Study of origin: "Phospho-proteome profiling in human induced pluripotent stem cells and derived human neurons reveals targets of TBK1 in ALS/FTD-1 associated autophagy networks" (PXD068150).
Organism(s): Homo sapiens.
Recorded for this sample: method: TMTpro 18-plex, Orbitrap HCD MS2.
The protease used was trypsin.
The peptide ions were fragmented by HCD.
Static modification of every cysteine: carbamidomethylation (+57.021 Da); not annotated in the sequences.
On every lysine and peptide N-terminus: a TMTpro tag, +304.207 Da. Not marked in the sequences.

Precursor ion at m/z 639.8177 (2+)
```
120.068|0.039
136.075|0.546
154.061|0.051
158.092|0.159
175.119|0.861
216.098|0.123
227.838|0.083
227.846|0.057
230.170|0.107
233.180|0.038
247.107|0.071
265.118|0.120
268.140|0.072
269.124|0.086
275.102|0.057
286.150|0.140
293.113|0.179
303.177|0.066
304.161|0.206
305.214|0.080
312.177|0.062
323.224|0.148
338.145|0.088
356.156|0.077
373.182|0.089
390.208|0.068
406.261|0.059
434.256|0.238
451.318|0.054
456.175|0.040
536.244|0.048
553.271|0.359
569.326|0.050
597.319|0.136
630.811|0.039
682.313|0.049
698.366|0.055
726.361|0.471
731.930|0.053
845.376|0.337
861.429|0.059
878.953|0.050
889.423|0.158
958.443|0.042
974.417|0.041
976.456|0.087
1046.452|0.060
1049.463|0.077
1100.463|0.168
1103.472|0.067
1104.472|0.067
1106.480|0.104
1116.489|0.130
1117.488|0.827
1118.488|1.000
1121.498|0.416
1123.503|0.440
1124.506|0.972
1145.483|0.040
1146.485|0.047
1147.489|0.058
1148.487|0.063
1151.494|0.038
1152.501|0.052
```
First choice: EYEYSQR (0.99)
Modifications: only the fixed ones
Formula: C50[13C]7H84N12[15N]2O19
Mass error: -0.3 ppm
Share of listed intensity explained: 39%
Bonds covered: 6 of 6
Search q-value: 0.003
Species: Homo sapiens
Precursor neutral mass: 1277.621 Da
Order taken from the database: none
Ions assigned: 175.119 (y1); 303.177 (y2); 390.208 (y3); 553.271 (y4); 682.313 (y5); 845.376 (y6); 434.256 (b1); 597.319 (b2); 726.361 (b3); 889.423 (b4); 976.456 (b5); 158.092 (y1-NH3); 286.150 (y2-NH3); 373.182 (y3-NH3); 536.244 (y4-NH3); 958.443 (b5-H2O); 406.261 (a1); 569.326 (a2); 698.366 (a3); 861.429 (a4); 630.811 (precursor-H2O^2+); 456.175 (int. YEY); 136.075 (imm Y); 305.214 (tag ion)